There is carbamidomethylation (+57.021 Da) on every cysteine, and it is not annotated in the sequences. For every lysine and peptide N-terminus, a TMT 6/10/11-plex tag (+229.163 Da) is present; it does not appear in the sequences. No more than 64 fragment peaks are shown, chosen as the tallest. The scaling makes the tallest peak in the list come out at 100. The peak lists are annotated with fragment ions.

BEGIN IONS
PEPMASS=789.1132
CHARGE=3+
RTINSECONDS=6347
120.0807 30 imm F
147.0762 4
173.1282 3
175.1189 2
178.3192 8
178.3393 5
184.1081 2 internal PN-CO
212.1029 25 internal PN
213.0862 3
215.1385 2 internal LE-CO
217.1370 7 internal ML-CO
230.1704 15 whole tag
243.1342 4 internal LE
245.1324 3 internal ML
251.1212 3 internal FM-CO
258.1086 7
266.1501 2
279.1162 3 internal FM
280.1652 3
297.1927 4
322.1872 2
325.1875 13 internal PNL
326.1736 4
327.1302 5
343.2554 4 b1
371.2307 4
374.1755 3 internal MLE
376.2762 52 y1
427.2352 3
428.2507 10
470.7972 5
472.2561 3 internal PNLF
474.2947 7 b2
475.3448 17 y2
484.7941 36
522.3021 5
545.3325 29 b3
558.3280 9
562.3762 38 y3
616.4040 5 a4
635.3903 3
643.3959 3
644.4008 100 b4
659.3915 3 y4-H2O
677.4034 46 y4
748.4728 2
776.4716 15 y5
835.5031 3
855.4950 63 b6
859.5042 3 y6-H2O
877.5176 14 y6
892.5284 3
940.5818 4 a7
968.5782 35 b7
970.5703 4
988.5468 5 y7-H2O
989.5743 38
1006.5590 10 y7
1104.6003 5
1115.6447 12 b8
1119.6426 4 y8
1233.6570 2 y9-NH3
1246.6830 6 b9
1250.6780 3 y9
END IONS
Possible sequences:
#1 LMAVPNLFMLETVDSVK [99%]
PTMs: only the fixed ones | Theoretical neutral mass: 2364.3203 Da | Mass error: -1.1 ppm | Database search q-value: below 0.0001 | From protein: Pyridoxal phosphate homeostasis protein (PLPBP, O94903) | Protein positions: 105-121 | Protein's organism: Homo sapiens

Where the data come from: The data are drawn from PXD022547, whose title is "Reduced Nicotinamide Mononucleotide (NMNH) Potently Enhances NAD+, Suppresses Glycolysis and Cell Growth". Derived from Homo sapiens. Conditions of this sample: material: cultured cells. The peptides result from digestion with trypsin. How were the spectra acquired? On Orbitrap Fusion Lumos, using HCD.